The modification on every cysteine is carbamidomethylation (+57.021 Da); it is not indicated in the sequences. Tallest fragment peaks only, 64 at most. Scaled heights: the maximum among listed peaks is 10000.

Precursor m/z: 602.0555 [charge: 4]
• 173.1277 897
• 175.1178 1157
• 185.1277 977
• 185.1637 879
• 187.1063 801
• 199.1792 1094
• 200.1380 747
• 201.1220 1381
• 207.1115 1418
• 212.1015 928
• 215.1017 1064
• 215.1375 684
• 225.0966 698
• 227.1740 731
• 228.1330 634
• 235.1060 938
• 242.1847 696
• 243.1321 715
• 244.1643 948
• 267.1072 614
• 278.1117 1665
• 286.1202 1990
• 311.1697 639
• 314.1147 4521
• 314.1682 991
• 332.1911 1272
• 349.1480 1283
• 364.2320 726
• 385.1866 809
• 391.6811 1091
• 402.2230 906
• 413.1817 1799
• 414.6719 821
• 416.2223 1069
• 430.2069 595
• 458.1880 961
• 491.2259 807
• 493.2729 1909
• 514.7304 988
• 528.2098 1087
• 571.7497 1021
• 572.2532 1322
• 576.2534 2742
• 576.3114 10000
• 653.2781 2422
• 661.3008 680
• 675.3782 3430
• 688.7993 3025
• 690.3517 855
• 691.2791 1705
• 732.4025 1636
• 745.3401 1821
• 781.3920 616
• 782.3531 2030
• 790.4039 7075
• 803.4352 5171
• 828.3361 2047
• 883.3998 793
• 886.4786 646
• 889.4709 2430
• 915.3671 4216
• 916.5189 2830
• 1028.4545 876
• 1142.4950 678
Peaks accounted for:
  175.1178 y1 +R
  416.2223 y4 +PSG
  576.2534 y5 +C
  691.2791 y6 +D
  828.3361 y7 +H
  414.6719 y7++
  915.3671 y8 +S
  458.1880 y8++
  1028.4545 y9 +I
  514.7304 y9++
  1142.4950 y10 +N
  571.7497 y10++
  653.2781 y11++ +Y
  688.7993 y12++ +A
  745.3401 y13++ +L
  227.1740 b2 +LI
  364.2320 b3 +H
  493.2729 b4 +E
  732.4025 b7 +PAA
  803.4352 b8 +A
  402.2230 b8++
  916.5189 b9 +L
  199.1792 a2
  311.1697 internal-PAAA
  349.1480 internal-AYN
  572.2532 y10++ 13C
ID: LIHEPAAALLAYNISHDCPSGR - 99%
Theoretical neutral mass: 2404.1958 Da; Precursor error: -1.2 ppm; Explained intensity: 42%; Bond coverage: 16 of 21; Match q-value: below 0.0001; Source protein: Heat shock protein 14 (HSPA14, A0A671WJS2); Location: 169-190; Species: Sparus aurata; Neutral mass: 2404.193 Da
Looks chimeric with: ALSDHHVYLEGTLLKPNMVTPGHSCPK, 5+, precursor 601.11. Ions: b2 185.1277, y2 244.1643, y4 491.2259, b6 661.3008, y7 782.3531, y8 883.3998

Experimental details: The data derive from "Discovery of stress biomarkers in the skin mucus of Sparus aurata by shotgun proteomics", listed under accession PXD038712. The sample was taken from Sparus aurata. Digestion protease: trypsin. The mass spectrometer was Q Exactive.